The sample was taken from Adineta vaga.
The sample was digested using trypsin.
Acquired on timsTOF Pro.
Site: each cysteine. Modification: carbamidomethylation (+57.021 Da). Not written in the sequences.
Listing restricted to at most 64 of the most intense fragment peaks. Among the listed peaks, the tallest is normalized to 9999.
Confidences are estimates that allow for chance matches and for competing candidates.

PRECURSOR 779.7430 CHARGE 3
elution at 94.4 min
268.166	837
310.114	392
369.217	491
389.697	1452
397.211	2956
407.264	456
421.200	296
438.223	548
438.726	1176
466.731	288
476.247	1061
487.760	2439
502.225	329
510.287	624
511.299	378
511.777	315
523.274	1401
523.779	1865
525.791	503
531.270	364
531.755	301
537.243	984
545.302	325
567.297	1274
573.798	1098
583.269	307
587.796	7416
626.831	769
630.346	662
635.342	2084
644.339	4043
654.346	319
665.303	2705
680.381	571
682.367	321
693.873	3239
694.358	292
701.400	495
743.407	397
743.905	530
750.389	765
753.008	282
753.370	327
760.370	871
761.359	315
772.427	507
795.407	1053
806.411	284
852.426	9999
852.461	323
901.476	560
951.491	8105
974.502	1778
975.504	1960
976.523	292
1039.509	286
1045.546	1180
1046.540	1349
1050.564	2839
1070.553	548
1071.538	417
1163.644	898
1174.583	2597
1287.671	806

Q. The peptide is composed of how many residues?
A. It has 21 residues.

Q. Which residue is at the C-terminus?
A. Lysine, i.e. K.

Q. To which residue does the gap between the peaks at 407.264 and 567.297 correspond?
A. Subtraction gives 160.033, which matches the residue mass of cysteine (C) with carbamidomethylation (160.031).

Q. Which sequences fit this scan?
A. DGHIQQIPVADLVVGDLCFIK
Confidence: secure, 99%

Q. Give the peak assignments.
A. y7 at 852.426; y8 at 951.491; b11^2+ at 587.796; b12^2+ at 644.339; b13^2+ at 693.873; y9 at 1050.564; b11 at 1174.583; y6-17^2+ at 389.697; y4 at 567.297; y8^2+ at 476.247; y6 at 795.407; y10 at 1163.644; int. PVA at 268.166; b12 at 1287.671; y5 at 680.381; b14^2+ isotope at 743.905; y9^2+ at 525.791; y3 at 407.264; b14^2+ at 743.407; b3 at 310.114; b19^2+ at 1039.509

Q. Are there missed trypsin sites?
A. None present.